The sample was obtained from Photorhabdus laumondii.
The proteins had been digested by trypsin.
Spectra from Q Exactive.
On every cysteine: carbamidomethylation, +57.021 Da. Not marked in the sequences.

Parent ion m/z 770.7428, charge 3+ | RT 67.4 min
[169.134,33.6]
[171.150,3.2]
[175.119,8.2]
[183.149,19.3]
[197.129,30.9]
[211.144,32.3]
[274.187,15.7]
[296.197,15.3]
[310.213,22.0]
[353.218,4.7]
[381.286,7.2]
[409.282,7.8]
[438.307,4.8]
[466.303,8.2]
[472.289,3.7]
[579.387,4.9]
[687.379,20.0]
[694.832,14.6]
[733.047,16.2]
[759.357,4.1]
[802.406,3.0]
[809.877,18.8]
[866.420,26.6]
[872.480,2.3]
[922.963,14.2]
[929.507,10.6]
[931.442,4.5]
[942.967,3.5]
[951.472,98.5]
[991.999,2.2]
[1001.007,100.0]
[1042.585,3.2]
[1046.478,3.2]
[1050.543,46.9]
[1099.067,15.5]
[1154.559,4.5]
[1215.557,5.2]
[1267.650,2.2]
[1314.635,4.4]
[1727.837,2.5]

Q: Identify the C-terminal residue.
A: R (arginine).

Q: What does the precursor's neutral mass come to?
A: From (m/z − 1.00728) × 3 we get 2309.207 Da.

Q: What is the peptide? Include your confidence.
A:
#1 LPVVGLITEWRDEDGNLEVR [0.99]

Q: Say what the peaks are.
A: {"internal PV-CO": 169.134, "y1+": 175.119, "a2+": 183.149, "internal PV": 197.129, "b2+": 211.144, "y2+": 274.187, "internal PVV": 296.197, "b3+": 310.213, "internal PVVG": 353.218, "a4+": 381.286, "b4+": 409.282, "a5+": 438.307, "b5+": 466.303, "b6+": 579.387, "y6+": 687.379, "y11++": 694.832, "y19+++": 733.047, "y12++": 759.357, "y7+": 802.406, "y13++": 809.877, "y14++": 866.420, "y15++": 922.963, "y8+": 931.442, "y16-NH3++": 942.967, "y16++": 951.472, "y17-H2O++": 991.999, "y17++": 1001.007, "y9+": 1046.478, "y18++": 1050.543, "y19++": 1099.067}